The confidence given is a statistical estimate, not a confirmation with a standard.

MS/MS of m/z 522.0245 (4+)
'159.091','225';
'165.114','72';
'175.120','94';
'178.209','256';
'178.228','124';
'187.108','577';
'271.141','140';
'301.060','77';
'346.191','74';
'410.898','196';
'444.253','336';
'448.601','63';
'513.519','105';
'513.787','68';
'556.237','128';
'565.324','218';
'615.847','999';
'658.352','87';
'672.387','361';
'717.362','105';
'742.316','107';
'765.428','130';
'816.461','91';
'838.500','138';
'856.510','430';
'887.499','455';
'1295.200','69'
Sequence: NPDTQWITK[+114.0429]PVHK[+114.0429]HR (90%)
PTMs: a diglycine remnant of ubiquitin on K9 and a diglycine remnant of ubiquitin on K13
Calculated mass: 2084.0664 Da
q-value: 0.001
From protein: Large ribosomal subunit protein eL15 (RPL15, P61313)
Location: 145-159
Protein's organism: Homo sapiens
Neutral mass: 2084.069 Da
Fragment matches:
159.091  imm. W
175.120  y1
346.191  y4 2+
410.898  y8 3+
444.253  y6 2+
556.237  b5
565.324  y7 2+
615.847  y8 2+
672.387  y9 2+
742.316  b6
765.428  y10 2+
887.499  y6

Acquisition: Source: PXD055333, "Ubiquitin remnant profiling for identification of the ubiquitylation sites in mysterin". The sample material stems from Homo sapiens. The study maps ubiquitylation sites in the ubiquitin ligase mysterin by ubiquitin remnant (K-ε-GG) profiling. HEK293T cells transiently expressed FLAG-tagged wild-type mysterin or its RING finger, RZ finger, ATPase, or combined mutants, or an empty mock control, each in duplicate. Sample conditions: strain: HEK293T; material: cells; extract: K-ε-GG ubiquitin remnant peptide enrichment. Proteolysis was carried out with trypsin. Instrument: Orbitrap Fusion Lumos (fragmentation by HCD).